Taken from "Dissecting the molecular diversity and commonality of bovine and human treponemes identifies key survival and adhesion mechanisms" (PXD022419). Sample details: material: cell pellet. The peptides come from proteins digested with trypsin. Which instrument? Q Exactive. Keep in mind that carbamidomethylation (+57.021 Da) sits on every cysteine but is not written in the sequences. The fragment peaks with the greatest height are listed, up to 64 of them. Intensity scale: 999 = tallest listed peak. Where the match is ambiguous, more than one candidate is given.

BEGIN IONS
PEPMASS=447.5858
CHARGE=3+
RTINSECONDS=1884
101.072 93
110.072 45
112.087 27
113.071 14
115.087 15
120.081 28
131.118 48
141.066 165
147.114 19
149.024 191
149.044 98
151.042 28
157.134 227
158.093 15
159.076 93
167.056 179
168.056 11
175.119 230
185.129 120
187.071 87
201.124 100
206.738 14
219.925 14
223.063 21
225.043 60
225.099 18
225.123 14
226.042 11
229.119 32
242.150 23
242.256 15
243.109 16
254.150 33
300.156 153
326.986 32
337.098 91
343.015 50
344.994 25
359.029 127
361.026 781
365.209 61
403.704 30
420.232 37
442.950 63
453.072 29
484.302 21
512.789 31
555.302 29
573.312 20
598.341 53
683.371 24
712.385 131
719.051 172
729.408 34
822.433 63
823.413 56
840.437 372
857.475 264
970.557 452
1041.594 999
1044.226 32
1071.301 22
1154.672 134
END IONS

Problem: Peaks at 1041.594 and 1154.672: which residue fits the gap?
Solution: The distance between the peaks is 113.078, which fits the residue mass of leucine or isoleucine (L/I), 113.084.

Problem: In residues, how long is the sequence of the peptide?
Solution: 13 residues long.

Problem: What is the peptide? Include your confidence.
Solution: ADIAIQNGGGLRR
ID confidence: firm, 99%

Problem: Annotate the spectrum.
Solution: 1041.594 [y10+]; 970.557 [y9+]; 857.475 [y8+]; 175.119 [y1+]; 157.134 [IA-CO internal]; 300.156 [b3+]; 1154.672 [y11+]; 712.385 [y7-NH3+]; 185.129 [IA internal]; 201.124 [DI-CO internal]; 101.072 [immonium Q]; 159.076 [a2+]; 187.071 [b2+]; 365.209 [y7++]; 598.341 [y6-NH3+]; 729.408 [y7+]; 229.119 [DI internal]; 512.789 [y10-NH3++]; 112.087 [immonium R-NH3]; 242.150 [IQ internal]; 484.302 [y4-NH3+]; 243.109 [QN internal]; 158.093 [y1-NH3+]

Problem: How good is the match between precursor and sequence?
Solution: By calculation the m/z is 447.5846, which means an error of +2.6 ppm.

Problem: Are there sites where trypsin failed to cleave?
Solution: Cleavage did not occur after R12; the total is 1.

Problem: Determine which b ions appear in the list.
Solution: b2 and b3.

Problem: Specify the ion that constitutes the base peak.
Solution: m/z 1041.594 is labelled y10+, which refers to the last 10 residues (AIQNGGGLRR), charge 1+.